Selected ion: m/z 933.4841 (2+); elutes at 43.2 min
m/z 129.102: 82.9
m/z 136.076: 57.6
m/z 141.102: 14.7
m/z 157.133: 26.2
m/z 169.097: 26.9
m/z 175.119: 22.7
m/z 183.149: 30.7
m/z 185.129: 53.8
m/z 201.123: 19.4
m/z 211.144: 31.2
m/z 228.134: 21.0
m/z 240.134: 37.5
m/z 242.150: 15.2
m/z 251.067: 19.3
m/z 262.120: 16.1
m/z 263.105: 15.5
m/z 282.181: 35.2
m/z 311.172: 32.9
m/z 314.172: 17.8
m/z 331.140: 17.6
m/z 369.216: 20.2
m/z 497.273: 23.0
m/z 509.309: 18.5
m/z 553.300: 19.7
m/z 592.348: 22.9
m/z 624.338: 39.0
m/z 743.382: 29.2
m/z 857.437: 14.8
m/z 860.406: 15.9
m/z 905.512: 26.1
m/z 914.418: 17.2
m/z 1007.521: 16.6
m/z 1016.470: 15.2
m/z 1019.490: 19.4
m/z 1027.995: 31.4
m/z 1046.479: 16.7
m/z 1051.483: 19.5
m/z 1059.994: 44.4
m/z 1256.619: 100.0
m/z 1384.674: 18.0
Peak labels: y1 +R (175.119), y6 (860.406), y7 +W (1046.479), y9 +PL (1256.619), y10 +Q (1384.674), b2 +IP (211.144), b3 +A (282.181), b4 +S (369.216), b6-H2O (592.348), a2 (183.149), int. PASLQ (497.273)
First choice: IPASLQPLWQQWNER (0.99)
Modified residues: none
Monoisotopic mass: 1864.9584 Da
Mass error: -2.6 ppm
Share of listed intensity explained: 30%
Backbone bonds with an ion: 8 of 14
Order not fixed by the main ion series: I1-P2, P7-L8, Q10-E14

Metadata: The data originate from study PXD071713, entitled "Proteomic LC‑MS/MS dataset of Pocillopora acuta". Sample: Pocillopora acuta. Conditions of this sample: material: whole larvae (pool of 10); time: planula larva. Enzyme: trypsin. Acquisition: HCD on Q Exactive HF.